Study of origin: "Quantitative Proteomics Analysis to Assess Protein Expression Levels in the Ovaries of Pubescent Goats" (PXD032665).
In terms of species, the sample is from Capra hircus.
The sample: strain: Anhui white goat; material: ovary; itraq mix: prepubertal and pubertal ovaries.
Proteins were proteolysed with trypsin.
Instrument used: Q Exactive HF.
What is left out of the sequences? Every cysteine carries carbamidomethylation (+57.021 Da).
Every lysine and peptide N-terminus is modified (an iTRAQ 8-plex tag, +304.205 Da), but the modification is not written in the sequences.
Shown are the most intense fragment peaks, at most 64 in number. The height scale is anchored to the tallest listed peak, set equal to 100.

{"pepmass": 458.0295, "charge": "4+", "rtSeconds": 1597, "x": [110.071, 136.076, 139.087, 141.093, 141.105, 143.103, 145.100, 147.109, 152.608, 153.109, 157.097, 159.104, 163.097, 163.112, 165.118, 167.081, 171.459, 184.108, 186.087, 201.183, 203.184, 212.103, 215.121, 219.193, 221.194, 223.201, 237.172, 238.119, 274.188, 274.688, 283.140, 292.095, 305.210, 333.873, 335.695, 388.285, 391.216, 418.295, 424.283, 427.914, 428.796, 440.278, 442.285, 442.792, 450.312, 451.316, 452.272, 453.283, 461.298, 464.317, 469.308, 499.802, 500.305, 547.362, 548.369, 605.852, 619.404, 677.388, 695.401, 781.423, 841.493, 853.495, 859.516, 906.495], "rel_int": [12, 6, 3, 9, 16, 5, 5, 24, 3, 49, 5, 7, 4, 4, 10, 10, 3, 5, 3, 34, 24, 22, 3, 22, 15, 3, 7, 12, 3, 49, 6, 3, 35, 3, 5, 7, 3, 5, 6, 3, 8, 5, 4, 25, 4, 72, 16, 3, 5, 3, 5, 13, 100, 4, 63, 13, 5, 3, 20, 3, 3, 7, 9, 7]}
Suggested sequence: FKDPNAPK (confidence 99%)
Bonds covered: 5 of 7
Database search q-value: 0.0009
Residues whose order the peaks leave open: F1-K2, P4-N5
Assigned peaks: 184.108 int(PN-CO) | 186.087 int(NA) | 212.103 int(PN) | 274.688 y2²⁺ | 283.140 int(PNA) | 305.210 cleaved tag | 424.283 a1 | 442.792 b2²⁺ | 451.316 y1 | 500.305 b3²⁺ | 548.369 y2 | 605.852 b5²⁺ | 619.404 y3